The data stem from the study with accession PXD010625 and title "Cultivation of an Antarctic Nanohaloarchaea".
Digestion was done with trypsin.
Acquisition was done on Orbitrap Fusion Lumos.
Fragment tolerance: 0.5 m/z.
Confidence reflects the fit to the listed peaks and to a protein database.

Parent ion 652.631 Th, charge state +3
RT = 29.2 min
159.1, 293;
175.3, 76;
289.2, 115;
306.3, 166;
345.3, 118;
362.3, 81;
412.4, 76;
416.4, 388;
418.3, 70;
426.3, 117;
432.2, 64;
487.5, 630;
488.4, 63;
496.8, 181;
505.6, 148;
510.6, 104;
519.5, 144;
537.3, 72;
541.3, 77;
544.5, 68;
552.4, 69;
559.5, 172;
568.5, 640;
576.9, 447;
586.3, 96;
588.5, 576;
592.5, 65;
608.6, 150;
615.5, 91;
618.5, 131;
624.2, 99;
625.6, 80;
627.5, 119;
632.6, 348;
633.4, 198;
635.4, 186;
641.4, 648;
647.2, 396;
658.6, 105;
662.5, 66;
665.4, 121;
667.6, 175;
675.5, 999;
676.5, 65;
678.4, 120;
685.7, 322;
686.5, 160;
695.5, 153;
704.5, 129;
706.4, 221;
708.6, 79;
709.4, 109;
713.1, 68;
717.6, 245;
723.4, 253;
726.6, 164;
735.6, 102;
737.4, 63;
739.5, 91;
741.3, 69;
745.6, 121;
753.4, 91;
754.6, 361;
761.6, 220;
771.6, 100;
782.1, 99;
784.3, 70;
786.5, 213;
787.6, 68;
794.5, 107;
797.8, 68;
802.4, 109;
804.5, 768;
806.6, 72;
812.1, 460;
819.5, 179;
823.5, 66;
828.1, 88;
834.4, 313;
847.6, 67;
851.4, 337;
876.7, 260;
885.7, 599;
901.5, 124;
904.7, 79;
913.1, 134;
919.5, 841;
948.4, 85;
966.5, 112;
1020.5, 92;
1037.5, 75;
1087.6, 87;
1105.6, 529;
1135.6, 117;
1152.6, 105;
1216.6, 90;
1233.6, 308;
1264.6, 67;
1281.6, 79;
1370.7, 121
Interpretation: WFDHHQWDESTAAAVR
Estimated confidence: confident, 99%
Mods: none
Formula: C88H118N26O26
Theoretical neutral mass: 1954.8711 Da
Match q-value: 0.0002
Measured neutral mass: 1954.871 Da
Residues whose order the peaks leave open: A14-V15
Interpreted peaks:
W immonium 159.1
y1 175.3
a2 306.3
y3 345.3
b5^2+ 362.3
y4 416.4
b6^2+ 426.3
y5 487.5
y5 iso1 488.4
b7^2+ 519.5
y10-H2O^2+ 544.5
b8^2+ 576.9
b4 586.3
y6 588.5
y11-H2O^2+ 608.6
b9-H2O^2+ 632.6
b9^2+ 641.4
y7 675.5
y7 iso1 676.5
y12^2+ 685.7
b5 723.4
b11-H2O^2+ 726.6
b11^2+ 735.6
y13-H2O^2+ 745.6
y13^2+ 754.6
y8-H2O 786.5
y8-H2O iso1 787.6
y8 804.5
b13^2+ 806.6
y14^2+ 812.1
a6 823.5
b6-NH3 834.4
b6 851.4
y15^2+ 885.7
y9-H2O 901.5
y9 919.5
b7-NH3 1020.5
b7 1037.5
y10-H2O 1087.6
y10 1105.6
b8-NH3 1135.6
b8 1152.6
y11-NH3 1216.6
y11 1233.6
b9-NH3 1264.6
b9 1281.6
y12 1370.7